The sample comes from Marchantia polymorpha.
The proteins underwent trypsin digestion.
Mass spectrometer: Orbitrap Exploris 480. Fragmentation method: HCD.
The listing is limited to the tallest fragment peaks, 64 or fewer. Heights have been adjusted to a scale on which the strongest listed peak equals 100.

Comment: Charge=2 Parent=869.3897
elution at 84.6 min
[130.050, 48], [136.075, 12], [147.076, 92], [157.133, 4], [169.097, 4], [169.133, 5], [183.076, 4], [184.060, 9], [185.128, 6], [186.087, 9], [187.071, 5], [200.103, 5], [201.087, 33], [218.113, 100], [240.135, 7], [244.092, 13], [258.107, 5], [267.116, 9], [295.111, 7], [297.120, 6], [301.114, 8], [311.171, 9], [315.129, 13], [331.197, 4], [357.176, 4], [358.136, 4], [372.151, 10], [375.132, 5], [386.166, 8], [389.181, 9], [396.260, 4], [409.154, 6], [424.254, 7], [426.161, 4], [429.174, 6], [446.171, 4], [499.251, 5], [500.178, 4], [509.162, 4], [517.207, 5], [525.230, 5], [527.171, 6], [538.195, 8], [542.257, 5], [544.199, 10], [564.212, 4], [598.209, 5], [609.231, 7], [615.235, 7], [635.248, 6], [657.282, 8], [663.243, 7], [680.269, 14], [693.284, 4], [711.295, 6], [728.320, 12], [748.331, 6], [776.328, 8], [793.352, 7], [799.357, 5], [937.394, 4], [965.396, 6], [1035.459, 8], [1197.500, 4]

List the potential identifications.
YMNEAALGDANADAIAQ (0.99)

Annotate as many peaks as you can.
y(1): 147.08
y(2): 218.11
y(3): 331.20
b(2): 295.11
b(3): 409.15
b(4): 538.20
b(5): 609.23
b(6): 680.27
b(7): 793.35
b(9): 965.40
y(1)-NH3: 130.05
y(2)-H2O: 200.10
y(2)-NH3: 201.09
y(5)-H2O: 499.25
b(6)-NH3: 663.24
b(7)-NH3: 776.33
a(2): 267.12
int AL-CO: 157.13
int AL: 185.13
int AN: 186.09
int DA: 187.07
int NE: 244.09
int ADA: 258.11
int NEA-H2O: 297.12
int DAN: 301.11
int NEA: 315.13
int ALGD: 357.18
int GDAN: 358.14
int DANA: 372.15
int MNE: 375.13
int NEAA: 386.17
int MNEA: 446.17
imm Y: 136.08

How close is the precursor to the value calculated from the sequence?
Error in ppm: -1.6 (calculated m/z 869.3911).

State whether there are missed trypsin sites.
Zero missed sites.

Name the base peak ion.
m/z 218.113: y(2), the last 2 residues (AQ), charge 1+.

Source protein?
Ribulose bisphosphate carboxylase/oxygenase activase, chloroplastic (AXG93_3242s1460, A0A176WIP6), residues 417 to 433 (not unique: other genes encoding it, 1).